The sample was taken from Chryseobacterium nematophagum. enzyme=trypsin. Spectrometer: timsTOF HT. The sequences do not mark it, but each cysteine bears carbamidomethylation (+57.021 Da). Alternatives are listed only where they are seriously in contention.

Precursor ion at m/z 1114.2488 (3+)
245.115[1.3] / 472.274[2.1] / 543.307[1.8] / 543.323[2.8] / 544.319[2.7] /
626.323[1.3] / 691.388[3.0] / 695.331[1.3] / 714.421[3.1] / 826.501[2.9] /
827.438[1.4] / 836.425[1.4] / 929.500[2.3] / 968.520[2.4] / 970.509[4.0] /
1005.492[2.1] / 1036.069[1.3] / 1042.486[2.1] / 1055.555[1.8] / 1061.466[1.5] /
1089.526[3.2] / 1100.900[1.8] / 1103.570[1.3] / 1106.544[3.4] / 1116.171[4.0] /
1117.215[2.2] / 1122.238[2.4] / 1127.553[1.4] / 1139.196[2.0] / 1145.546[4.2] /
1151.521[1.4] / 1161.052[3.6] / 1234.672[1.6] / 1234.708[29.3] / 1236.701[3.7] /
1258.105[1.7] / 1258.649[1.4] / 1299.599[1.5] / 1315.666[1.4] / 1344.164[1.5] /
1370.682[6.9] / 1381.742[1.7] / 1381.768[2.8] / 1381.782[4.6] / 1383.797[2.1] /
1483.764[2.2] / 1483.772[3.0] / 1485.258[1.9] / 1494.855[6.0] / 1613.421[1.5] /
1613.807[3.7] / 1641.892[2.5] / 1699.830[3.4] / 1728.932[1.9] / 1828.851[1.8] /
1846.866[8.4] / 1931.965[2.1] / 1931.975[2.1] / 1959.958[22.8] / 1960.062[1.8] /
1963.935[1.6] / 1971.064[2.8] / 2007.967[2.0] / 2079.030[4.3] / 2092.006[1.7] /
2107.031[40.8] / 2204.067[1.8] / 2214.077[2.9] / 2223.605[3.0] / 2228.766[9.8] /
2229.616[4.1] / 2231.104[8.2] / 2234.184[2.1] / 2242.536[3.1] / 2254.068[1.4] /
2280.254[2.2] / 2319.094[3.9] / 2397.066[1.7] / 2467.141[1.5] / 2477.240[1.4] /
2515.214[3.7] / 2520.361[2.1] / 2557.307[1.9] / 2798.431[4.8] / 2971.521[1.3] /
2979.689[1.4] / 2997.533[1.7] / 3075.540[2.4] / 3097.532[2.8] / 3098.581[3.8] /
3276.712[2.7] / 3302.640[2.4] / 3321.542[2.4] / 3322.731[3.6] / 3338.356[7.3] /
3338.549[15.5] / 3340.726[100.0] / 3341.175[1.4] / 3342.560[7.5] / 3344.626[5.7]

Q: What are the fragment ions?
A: y4 472.27, y5 543.31, y8 826.50, y12 1234.71, y13 1381.77, y13²⁺ 691.39, y14 1494.86, y15 1641.89, y16 1728.93, y17²⁺ 929.50, y18 1971.06, y21 2280.25, y27²⁺ 1483.77, b10 1061.47, b13 1370.68, b14 1483.76, b16 1699.83, b17 1846.87, b18 1959.96, b19 2107.03, b20 2204.07, b21 2319.09, b23 2515.21, b23²⁺ 1258.11, b26 2798.43, b29 3097.53, b17-H2O 1828.85, b21-NH3²⁺ 1151.52, a18 1931.97, a19 2079.03, precursor 3340.73

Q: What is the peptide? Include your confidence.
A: TGDTLSDEKNPIVLESM[Oxidation]IFPDPVIGIAVEPK (0.99)

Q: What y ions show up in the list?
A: y4, y5, y8, y12, y13, y14, y15, y16, y17, y18, y21 and y27.

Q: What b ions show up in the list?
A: b10, b13, b14, b16, b17, b18, b19, b20, b21, b23, b26 and b29.